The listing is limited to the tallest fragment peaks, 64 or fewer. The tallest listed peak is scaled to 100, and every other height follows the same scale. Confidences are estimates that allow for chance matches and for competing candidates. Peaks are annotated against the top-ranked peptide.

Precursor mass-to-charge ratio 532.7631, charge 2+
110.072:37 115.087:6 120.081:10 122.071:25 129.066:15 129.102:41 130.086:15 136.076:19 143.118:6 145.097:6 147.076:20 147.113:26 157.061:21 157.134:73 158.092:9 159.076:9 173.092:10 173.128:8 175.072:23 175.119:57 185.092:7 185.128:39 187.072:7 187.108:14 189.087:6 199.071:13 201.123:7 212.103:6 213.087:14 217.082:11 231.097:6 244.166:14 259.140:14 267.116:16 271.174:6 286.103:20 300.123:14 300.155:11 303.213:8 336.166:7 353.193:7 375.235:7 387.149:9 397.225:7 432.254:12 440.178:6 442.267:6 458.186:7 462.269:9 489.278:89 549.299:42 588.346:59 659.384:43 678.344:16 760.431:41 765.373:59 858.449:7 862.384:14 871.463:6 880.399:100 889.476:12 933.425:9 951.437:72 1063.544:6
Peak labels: y1 = 175.119; y3 = 375.235; y4 = 462.269; y5 = 549.299; y6 = 678.344; y7 = 765.373; y8 = 880.399; y9 = 951.437; b2 = 185.128; b3 = 300.155; y1-NH3 = 158.092; y2-NH3 = 271.174; y8-H2O = 862.384; y9-H2O = 933.425; a2 = 157.134
Ranking:
1. IADSESSSIR, 0.99
Elemental formula: C42H73N13O19 | Calculated mass: 1063.5146 Da | Intensity explained: 40% | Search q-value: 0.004 | Observed mass: 1063.512 Da | Cleavage: one end was not made by the enzyme | Stretches of unproven order: S8-I9

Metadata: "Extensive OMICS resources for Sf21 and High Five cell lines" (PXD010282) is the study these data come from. The study's record names Spodoptera frugiperda and Trichoplusia ni. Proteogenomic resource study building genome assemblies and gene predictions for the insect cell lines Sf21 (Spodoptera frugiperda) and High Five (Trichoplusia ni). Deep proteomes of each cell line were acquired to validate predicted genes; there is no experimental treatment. Experimental condition: strain: Sf21; material: cells; extract: tryptic peptides, high pH reversed-phase prefractionated; method: MaxQuant Andromeda peak list, HCD FTMS. The peptides come from proteins digested with trypsin. Processing: isotope clusters collapsed and converted to charge 1; other peaks left as measured.